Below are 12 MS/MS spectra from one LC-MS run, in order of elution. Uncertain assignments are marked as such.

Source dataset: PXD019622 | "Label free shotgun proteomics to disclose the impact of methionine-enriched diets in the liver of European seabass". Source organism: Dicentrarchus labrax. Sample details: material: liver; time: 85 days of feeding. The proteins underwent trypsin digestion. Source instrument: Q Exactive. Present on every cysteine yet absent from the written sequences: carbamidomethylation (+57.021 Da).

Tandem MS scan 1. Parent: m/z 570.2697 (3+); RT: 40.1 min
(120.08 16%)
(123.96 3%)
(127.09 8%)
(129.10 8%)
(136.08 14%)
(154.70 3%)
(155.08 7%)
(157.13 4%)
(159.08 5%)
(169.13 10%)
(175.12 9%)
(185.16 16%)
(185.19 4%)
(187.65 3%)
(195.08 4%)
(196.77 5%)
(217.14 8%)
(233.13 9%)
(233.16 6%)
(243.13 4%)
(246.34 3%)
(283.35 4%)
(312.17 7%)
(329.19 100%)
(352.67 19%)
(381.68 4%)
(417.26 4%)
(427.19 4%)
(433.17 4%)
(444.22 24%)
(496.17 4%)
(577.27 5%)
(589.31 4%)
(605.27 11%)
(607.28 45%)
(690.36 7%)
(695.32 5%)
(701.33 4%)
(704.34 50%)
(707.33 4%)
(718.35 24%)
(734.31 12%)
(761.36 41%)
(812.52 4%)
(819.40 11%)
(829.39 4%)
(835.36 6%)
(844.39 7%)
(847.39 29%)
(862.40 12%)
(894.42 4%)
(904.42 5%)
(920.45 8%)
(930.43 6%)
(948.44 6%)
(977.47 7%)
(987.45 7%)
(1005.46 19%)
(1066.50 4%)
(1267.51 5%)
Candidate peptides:
#1 IFRDGEETGPYDGPR [almost certain]
Bond coverage: 10 of 14
Observed mass: 1707.787 Da
Stretches of unproven order: I1-R3, D4-G5, G13-P14
Peaks accounted for: y1 +R = 175.12, y3 +GP = 329.19, y4 +D = 444.22, y5 +Y = 607.28, y6 +P = 704.34, y6²⁺ = 352.67, y7 +G = 761.36, y8 +T = 862.40, b3 +IFR = 417.26, b5 +DG = 589.31, b6 +E = 718.35, b7 +E = 847.39, b8 +T = 948.44, b9 +G = 1005.46, y3-NH3 = 312.17, y4-NH3 = 427.19, y8-H2O = 844.39, b6-NH3 = 701.33, b7-H2O = 829.39, b8-H2O = 930.43, b9-H2O = 987.45, a2 = 233.16, a6 = 690.36, a7 = 819.40, a8 = 920.45, a9 = 977.47, internal GP-CO = 127.09, internal GP = 155.08, internal TG = 159.08, internal GPYD = 433.17, imm F = 120.08, imm Y = 136.08

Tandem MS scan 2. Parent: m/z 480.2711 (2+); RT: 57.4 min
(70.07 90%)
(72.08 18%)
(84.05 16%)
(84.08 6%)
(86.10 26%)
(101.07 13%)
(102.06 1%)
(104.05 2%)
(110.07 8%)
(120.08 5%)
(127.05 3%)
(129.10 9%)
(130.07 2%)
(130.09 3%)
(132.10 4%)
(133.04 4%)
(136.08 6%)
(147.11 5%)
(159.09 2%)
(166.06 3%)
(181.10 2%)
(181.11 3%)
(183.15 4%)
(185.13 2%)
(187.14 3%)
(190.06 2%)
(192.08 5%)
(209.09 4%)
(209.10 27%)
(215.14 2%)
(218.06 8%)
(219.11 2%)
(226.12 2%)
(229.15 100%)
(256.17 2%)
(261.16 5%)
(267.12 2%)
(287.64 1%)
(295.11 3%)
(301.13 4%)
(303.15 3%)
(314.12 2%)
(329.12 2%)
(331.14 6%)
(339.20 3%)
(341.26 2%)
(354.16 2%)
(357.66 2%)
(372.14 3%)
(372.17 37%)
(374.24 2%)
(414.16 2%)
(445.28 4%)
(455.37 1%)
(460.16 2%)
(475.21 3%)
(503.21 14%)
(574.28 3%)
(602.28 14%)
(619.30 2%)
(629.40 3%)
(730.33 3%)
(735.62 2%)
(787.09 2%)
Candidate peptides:
#1 CGIALALNK [highly likely]
Bond coverage: 6 of 8
Taxon: Dicentrarchus labrax
Observed mass: 958.528 Da
Stretches of unproven order: C1-G2, A4-L5
Peaks accounted for: y1 +K = 147.11, y2 +N = 261.16, y3 +L = 374.24, y4 +A = 445.28, y6 +AL = 629.40, b2 +CG = 218.06, b3 +I = 331.14, y1-H2O = 129.10, y1-NH3 = 130.09, a1 = 133.04, a2 = 190.06, a3 = 303.15, imm K-NH3 = 84.08, imm L/I = 86.10

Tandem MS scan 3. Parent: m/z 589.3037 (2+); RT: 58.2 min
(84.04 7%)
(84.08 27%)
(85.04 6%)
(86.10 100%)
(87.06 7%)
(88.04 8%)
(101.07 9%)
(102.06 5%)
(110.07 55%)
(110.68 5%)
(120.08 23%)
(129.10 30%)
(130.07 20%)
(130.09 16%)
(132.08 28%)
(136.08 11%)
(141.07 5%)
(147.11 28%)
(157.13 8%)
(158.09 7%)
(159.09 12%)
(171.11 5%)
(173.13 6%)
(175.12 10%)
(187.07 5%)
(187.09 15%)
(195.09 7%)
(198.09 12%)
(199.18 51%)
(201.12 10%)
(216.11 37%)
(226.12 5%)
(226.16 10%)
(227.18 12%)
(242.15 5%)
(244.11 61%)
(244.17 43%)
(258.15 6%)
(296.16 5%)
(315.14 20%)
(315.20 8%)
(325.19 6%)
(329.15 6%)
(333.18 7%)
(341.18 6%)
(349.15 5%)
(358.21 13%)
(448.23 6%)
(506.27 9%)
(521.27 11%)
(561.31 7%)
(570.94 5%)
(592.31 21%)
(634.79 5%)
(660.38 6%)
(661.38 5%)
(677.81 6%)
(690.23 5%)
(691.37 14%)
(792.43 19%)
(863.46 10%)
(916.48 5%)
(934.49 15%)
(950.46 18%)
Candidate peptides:
#1 GWAATVAYNPK [almost certain]
Bond coverage: 9 of 10
Taxon: Dicentrarchus labrax
Observed mass: 1176.593 Da
Stretches of unproven order: G1-W2
Peaks accounted for: y1 +K = 147.11, y2 +P = 244.17, y3 +N = 358.21, y4 +Y = 521.27, y5 +A = 592.31, y6 +V = 691.37, y7 +T = 792.43, y8 +A = 863.46, y9 +A = 934.49, b2 +GW = 244.11, b3 +A = 315.14, y1-H2O = 129.10, y1-NH3 = 130.09, y2-H2O = 226.16, y3-NH3 = 341.18, y9-H2O = 916.48, a2 = 216.11, internal AYN = 349.15, imm K-NH3 = 84.08, imm N = 87.06, imm Y = 136.08, imm W = 159.09

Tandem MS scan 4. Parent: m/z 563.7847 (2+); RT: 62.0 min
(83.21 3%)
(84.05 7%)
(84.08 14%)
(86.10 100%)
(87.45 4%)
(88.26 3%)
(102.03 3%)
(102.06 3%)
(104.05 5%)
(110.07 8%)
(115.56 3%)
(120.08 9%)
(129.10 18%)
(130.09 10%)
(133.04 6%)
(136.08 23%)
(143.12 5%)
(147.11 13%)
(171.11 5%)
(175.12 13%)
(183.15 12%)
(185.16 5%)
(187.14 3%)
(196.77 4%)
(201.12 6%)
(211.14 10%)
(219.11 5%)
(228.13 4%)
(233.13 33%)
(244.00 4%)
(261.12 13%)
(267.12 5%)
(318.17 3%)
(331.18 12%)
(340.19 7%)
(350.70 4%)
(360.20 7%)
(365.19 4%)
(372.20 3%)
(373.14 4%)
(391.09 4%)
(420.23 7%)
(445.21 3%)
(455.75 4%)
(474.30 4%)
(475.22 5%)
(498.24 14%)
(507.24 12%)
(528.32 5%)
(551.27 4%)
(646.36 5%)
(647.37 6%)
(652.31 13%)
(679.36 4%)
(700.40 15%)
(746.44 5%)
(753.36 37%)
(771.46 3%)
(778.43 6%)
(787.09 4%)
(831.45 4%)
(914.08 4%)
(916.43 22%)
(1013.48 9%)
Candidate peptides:
#1 IPYTTMCIK [almost certain]
Bond coverage: 7 of 8
Observed mass: 1125.555 Da
Stretches of unproven order: C7-I8
Peaks accounted for: y1 +K = 147.11, y3 +CI = 420.23, y4 +M = 551.27, y5 +T = 652.31, y6 +T = 753.36, y7 +Y = 916.43, y8 +P = 1013.48, y8²⁺ = 507.24, b2 +IP = 211.14, y1-H2O = 129.10, y1-NH3 = 130.09, y8-H2O²⁺ = 498.24, a2 = 183.15, internal PY-CO = 233.13, internal PY = 261.12, imm K-NH3 = 84.08, imm L/I = 86.10, imm M = 104.05, imm C(cam) = 133.04, imm Y = 136.08

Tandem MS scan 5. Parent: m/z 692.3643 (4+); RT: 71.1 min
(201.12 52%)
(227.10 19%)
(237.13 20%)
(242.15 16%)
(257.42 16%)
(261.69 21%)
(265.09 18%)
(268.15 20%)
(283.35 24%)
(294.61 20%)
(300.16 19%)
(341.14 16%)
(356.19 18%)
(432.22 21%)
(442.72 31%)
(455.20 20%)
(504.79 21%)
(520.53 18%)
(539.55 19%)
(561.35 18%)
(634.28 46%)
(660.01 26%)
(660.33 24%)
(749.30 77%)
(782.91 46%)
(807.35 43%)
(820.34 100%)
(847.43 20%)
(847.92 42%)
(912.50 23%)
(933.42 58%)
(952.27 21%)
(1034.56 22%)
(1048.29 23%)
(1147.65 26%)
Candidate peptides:
#1 VTASQLSPSSSHKPSILILADSDQER [about even]
Observed mass: 2765.428 Da
Peaks accounted for: y3 +QER = 432.22, y5 +SD = 634.28, y6 +D = 749.30, y7 +A = 820.34, y8 +L = 933.42, b2 +VT = 201.12, internal LAD = 300.16

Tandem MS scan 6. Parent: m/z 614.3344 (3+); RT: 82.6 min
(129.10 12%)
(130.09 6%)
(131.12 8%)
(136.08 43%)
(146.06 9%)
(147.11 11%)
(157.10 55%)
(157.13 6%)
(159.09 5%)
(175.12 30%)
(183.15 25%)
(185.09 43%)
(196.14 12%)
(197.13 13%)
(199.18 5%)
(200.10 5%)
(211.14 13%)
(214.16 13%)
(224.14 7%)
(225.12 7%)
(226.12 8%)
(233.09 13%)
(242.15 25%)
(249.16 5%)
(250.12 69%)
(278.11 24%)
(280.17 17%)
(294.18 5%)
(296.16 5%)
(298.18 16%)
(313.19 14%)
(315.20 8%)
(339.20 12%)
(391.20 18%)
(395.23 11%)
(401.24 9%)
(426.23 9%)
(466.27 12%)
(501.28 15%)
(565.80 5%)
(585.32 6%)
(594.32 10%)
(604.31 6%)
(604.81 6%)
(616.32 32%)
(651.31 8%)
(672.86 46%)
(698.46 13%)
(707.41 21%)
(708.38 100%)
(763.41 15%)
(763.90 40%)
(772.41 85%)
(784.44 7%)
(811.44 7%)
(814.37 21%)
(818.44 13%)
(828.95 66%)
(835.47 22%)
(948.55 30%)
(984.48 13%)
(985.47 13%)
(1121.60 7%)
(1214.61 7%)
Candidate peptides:
#1 SPLQALTEAETQQLRR [almost certain]
Bond coverage: 10 of 15
Taxon: Dicentrarchus labrax
Observed mass: 1839.981 Da
Stretches of unproven order: A9-E10, T11-R15
Peaks accounted for: y1 +R = 175.12, y6²⁺ = 401.24, y8²⁺ +AE = 501.28, y9²⁺ +E = 565.80, y10²⁺ +T = 616.32, y11²⁺ +L = 672.86, y12²⁺ +A = 708.38, y13²⁺ +Q = 772.41, y14²⁺ +L = 828.95, y15³⁺ +P = 585.32, b2 +SP = 185.09, b3 +L = 298.18, b4 +Q = 426.23, y6-NH3 = 784.44, y10-NH3 = 1214.61, y13-H2O²⁺ = 763.41, y13-NH3²⁺ = 763.90, b3-H2O = 280.17, a2 = 157.10, internal PL-CO = 183.15, internal QA = 200.10, internal PL = 211.14, internal LQ-CO = 214.16, internal LQ = 242.15, internal LQA = 313.19, internal PLQ = 339.20

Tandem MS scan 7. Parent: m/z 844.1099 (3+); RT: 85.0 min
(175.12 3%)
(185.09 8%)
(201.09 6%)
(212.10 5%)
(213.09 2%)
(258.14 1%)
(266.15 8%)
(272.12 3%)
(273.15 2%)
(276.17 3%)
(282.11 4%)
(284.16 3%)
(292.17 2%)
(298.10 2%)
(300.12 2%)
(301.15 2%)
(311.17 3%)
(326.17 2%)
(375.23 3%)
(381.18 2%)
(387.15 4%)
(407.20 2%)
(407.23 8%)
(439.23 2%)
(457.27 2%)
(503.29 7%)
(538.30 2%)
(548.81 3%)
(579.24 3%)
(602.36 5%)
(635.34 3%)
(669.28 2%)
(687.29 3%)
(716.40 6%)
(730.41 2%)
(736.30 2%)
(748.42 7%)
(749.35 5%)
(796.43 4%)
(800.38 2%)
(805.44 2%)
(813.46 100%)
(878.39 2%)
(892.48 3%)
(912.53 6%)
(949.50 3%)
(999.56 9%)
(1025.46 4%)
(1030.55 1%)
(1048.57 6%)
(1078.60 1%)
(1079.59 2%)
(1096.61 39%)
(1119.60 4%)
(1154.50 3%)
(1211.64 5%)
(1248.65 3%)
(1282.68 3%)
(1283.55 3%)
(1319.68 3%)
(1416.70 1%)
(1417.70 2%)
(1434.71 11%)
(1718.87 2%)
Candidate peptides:
#1 YKETLLGSGVAEADPSVPNVQVTR [almost certain]
Bond coverage: 20 of 23
Taxon: Dicentrarchus labrax
Observed mass: 2529.308 Da
Stretches of unproven order: Y1-K2, E3-L5
Peaks accounted for: y1 +R = 175.12, y2 +T = 276.17, y3 +V = 375.23, y4 +Q = 503.29, y5 +V = 602.36, y6 +N = 716.40, y7 +P = 813.46, y7²⁺ = 407.23, y8 +V = 912.53, y9 +S = 999.56, y10 +P = 1096.61, y10²⁺ = 548.81, y11 +D = 1211.64, y12 +A = 1282.68, b2 +YK = 292.17, b5 +ETL = 635.34, b6 +L = 748.42, b7 +G = 805.44, b8 +S = 892.48, b9 +G = 949.50, b10 +V = 1048.57, b11 +A = 1119.60, b12 +E = 1248.65, b13 +A = 1319.68, b14 +D = 1434.71, y7-NH3 = 796.43, y10-H2O = 1078.60, y10-NH3 = 1079.59, b6-H2O = 730.41, b10-H2O = 1030.55, b14-H2O = 1416.70, internal PS = 185.09, internal AE = 201.09, internal PN = 212.10, internal DP = 213.09, internal KE = 258.14, internal PSV-H2O = 266.15, internal AEA = 272.12, internal DPS-H2O = 282.11, internal PSV = 284.16, internal DPS = 300.12, internal GSGV = 301.15, internal VPN = 311.17, internal AEAD = 387.15, internal PNVQ = 439.23, internal ETLL = 457.27, internal PNVQV = 538.30, b14-H2O iso1 = 1417.70

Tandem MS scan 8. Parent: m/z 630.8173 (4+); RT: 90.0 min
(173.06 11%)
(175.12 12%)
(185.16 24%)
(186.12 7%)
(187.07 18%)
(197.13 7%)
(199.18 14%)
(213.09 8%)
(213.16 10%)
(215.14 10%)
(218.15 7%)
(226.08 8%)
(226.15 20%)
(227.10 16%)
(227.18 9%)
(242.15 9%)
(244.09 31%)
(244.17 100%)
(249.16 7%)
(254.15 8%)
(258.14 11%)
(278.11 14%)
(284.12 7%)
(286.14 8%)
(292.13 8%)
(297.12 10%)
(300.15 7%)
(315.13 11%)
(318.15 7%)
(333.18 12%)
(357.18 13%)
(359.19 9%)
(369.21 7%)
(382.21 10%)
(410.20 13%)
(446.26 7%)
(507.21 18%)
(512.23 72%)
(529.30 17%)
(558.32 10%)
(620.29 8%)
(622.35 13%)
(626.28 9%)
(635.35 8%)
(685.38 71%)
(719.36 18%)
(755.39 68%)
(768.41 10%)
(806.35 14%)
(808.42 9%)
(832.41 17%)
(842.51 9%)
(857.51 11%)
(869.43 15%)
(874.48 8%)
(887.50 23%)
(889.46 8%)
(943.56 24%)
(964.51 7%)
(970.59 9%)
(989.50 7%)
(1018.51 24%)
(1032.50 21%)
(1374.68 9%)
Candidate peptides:
#1 FGAKCVGIGEIDGAIYNPEGIDPK [highly likely]
Bond coverage: 6 of 23
Observed mass: 2519.240 Da
Stretches of unproven order: F1-I15, P18-E19, G20-I21, P23-K24
Peaks accounted for: y2 +PK = 244.17, y3 +D = 359.19, y5 +GI = 529.30, y7 +PE = 755.39, y8 +N = 869.43, y9 +Y = 1032.50, y2-H2O = 226.15, internal GAI = 242.15, internal DGA = 244.09, internal PEG = 284.12, internal IDG = 286.14, internal IGE = 300.15, internal GIGE = 357.18, internal PEGID = 512.23

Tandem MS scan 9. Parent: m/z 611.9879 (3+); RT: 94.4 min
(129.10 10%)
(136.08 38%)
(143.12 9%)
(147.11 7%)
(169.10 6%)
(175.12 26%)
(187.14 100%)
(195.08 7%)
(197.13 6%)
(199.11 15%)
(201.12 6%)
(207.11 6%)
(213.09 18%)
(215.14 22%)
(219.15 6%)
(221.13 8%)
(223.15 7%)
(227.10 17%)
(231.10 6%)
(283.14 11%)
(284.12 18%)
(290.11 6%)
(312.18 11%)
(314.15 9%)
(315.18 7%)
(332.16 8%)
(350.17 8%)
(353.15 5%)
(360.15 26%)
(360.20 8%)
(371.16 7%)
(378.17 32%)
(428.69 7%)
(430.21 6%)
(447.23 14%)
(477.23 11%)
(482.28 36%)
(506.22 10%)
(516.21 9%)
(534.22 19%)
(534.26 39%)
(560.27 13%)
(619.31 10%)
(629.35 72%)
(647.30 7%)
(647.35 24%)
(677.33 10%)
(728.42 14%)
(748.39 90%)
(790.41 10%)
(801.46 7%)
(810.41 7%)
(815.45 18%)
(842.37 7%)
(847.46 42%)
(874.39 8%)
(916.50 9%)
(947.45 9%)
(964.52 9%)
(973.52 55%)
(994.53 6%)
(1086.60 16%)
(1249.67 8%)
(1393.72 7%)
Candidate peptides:
#1 TLPEGSYIGTSVFGIHR [almost certain]
Bond coverage: 12 of 16
Observed mass: 1832.942 Da
Stretches of unproven order: T1-L2, P3-E4, G5-S6, G14-I15
Peaks accounted for: y1 +R = 175.12, y2 +H = 312.18, y4 +GI = 482.28, y5 +F = 629.35, y5²⁺ = 315.18, y6 +V = 728.42, y7 +S = 815.45, y8 +T = 916.50, y9 +G = 973.52, y10 +I = 1086.60, y11 +Y = 1249.67, y13 +GS = 1393.72, y15²⁺ +PE = 810.41, b2 +TL = 215.14, b2-H2O = 197.13, a2 = 187.14, internal PE-CO = 199.11, internal PE = 227.10, internal PEG = 284.12, internal PEGS = 371.16, internal PEGSY = 534.22, internal PEGSYI = 647.30, imm Y = 136.08

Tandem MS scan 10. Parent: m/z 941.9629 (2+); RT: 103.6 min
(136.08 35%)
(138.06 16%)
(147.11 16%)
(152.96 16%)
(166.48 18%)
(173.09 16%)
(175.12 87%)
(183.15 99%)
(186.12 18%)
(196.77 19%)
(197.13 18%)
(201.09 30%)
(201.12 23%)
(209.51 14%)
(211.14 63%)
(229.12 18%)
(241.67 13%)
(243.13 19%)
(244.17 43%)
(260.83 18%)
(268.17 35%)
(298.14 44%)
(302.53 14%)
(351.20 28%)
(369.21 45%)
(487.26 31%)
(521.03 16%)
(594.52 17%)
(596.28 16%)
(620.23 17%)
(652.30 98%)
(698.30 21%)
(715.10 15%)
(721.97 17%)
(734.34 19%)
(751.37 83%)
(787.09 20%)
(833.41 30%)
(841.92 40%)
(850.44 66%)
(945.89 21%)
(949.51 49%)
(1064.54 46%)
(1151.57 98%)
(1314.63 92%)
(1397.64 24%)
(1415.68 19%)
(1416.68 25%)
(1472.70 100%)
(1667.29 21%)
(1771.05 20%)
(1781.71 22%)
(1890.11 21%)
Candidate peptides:
#1 AEPLGTYSDVVVGGTFDR [almost certain]
Bond coverage: 12 of 17
Taxon: Dicentrarchus labrax
Observed mass: 1881.911 Da
Stretches of unproven order: A1-E2, G13-D17
Peaks accounted for: y1 +R = 175.12, y6 = 652.30, y7 +V = 751.37, y8 +V = 850.44, y9 +V = 949.51, y10 +D = 1064.54, y11 +S = 1151.57, y12 +Y = 1314.63, y13 +T = 1415.68, y14 +G = 1472.70, y16²⁺ +PL = 841.92, b2 +AE = 201.09, b3 +P = 298.14, y8-NH3 = 833.41, a2 = 173.09, internal PL-CO = 183.15, internal PL = 211.14, internal PLG = 268.17, internal PLGT = 369.21, imm Y = 136.08, y13 iso1 = 1416.68

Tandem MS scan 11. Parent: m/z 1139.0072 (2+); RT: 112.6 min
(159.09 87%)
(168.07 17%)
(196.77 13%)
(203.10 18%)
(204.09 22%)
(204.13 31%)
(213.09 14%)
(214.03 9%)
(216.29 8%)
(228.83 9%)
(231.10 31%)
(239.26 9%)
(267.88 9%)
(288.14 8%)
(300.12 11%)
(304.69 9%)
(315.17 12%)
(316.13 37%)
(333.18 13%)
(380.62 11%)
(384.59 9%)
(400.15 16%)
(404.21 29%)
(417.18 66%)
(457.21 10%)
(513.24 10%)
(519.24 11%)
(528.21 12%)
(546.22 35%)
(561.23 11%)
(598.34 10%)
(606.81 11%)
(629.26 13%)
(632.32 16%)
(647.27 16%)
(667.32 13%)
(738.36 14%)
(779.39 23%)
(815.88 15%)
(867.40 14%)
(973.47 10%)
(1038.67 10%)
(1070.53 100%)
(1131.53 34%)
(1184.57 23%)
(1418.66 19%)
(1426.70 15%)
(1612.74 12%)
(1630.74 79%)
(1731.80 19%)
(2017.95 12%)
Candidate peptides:
#1 TEWETPDSFNPGHFLDAEGK [almost certain]
Bond coverage: 14 of 19
Observed mass: 2276.000 Da
Stretches of unproven order: T1-E2, P6-D7, S8-F9, G12-H13, G19-K20
Peaks accounted for: y2 +GK = 204.13, y3 +E = 333.18, y4 +A = 404.21, y5 +D = 519.24, y6 +L = 632.32, y7 +F = 779.39, y9 +GH = 973.47, y10 +P = 1070.53, y11 +N = 1184.57, y13 +SF = 1418.66, y15 +PD = 1630.74, y15²⁺ = 815.88, y16 +T = 1731.80, b2 +TE = 231.10, b3 +W = 417.18, b4 +E = 546.22, b5 +T = 647.27, y3-H2O = 315.17, y15-H2O = 1612.74, b2-H2O = 213.09, b4-H2O = 528.21, b5-H2O = 629.26, a2 = 203.10, internal EW-CO = 288.14, internal PDS = 300.12, internal EW = 316.13, internal HFLD = 513.24, internal PDSFN = 561.23, internal PGHFLD = 667.32, imm W = 159.09

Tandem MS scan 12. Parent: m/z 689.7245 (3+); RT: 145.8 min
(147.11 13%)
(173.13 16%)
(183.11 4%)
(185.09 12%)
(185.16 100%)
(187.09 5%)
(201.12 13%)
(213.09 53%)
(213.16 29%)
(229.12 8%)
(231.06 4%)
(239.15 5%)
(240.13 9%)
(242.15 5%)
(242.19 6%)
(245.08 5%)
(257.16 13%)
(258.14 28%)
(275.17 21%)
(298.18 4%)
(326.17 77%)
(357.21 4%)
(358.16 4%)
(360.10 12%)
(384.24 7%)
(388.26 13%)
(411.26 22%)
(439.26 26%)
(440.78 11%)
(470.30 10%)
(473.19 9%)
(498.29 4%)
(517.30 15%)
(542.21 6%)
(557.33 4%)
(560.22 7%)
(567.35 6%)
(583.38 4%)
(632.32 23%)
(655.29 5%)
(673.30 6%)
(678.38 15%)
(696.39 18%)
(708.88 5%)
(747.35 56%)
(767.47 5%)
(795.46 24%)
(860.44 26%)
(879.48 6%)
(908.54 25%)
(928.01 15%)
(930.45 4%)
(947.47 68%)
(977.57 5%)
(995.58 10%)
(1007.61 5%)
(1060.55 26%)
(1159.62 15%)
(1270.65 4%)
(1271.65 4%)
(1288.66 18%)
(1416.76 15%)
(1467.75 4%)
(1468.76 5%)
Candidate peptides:
#1 VLPDLIKEVLSLDDEIQK [almost certain]
Bond coverage: 14 of 17
Observed mass: 2066.152 Da
Stretches of unproven order: V1-L2, D4-I6
Peaks accounted for: y1 +K = 147.11, y2 +Q = 275.17, y3 +I = 388.26, y4 +E = 517.30, y5 +D = 632.32, y6 +D = 747.35, y7 +L = 860.44, y8 +S = 947.47, y9 +L = 1060.55, y10 +V = 1159.62, y11 +E = 1288.66, y12 +K = 1416.76, y12²⁺ = 708.88, y15²⁺ +DLI = 879.48, y16²⁺ +P = 928.01, b2 +VL = 213.16, b8 = 908.54, b9 +V = 1007.61, y2-H2O = 257.16, y2-NH3 = 258.14, y11-H2O = 1270.65, a2 = 185.16, internal LS-CO = 173.13, internal LS-H2O = 183.11, internal PD-CO = 185.09, internal LS = 201.12, internal PD = 213.09, internal DL = 229.12, internal DD = 231.06, internal IQ = 242.15, internal IK = 242.19, internal DE = 245.08, internal LPD = 326.17, internal KEV = 357.21, internal DEI = 358.16, internal DDE = 360.10, internal LPDL = 439.26, internal DLIK = 470.30, internal LDDE = 473.19, internal PDLIK = 567.35, internal PDLIKE = 696.39, y11-H2O iso1 = 1271.65